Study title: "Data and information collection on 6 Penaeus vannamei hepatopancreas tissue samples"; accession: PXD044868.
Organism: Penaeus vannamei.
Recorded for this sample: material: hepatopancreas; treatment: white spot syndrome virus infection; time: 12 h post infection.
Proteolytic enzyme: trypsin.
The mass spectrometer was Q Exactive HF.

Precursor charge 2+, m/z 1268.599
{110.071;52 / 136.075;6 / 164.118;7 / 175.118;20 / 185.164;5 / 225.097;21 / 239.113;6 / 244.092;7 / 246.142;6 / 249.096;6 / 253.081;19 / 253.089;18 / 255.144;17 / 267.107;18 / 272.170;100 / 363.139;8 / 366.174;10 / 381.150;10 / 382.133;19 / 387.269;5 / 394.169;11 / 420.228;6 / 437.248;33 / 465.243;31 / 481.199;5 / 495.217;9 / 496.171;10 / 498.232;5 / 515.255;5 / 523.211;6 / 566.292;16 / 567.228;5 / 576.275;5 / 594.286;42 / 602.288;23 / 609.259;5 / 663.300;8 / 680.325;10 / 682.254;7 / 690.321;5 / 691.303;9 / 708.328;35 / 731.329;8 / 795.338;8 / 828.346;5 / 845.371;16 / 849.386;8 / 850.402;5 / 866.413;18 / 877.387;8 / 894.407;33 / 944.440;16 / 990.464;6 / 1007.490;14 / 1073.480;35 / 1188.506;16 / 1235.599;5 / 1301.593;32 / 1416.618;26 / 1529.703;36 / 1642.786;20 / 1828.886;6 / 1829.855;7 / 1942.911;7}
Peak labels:
175.118,y_1 +R
272.170,y_2 +P
515.255,y_4 +NE
602.288,y_5 +S
731.329,y_6 +E
845.371,y_7 +N
944.440,y_8 +V
1073.480,y_9 +E
1188.506,y_10 +D
1301.593,y_11 +L
1416.618,y_12 +D
1529.703,y_13 +L
1642.786,y_14 +I
1942.911,y_16 +NW
465.243,b_4
594.286,b_5 +E
708.328,b_6 +N
894.407,b_7 +W
1007.490,b_8 +I
1235.599,b_10 +LD
255.144,y_2-NH3
498.232,y_4-NH3
828.346,y_7-NH3
576.275,b_5-H2O
690.321,b_6-H2O
691.303,b_6-NH3
877.387,b_7-NH3
990.464,b_8-NH3
185.164,a_2
437.248,a_4
566.292,a_5
866.413,a_7
239.113,int HE-CO
244.092,int EN
249.096,int HE-H2O
267.107,int HE
363.139,int HEN-H2O
366.174,int LDH
381.150,int HEN
382.133,int DHE
495.217,int LDHE
567.228,int HENW
110.071,imm(H)
Peptide: VLDHENWILDLDEVNESNEPR
ID confidence: confident
Backbone bonds with an ion: 16 of 20 | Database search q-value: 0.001 | Protein: Sphingomyelin phosphodiesterase (C7M84_008784, A0A3R7PP68) | Location: 358-378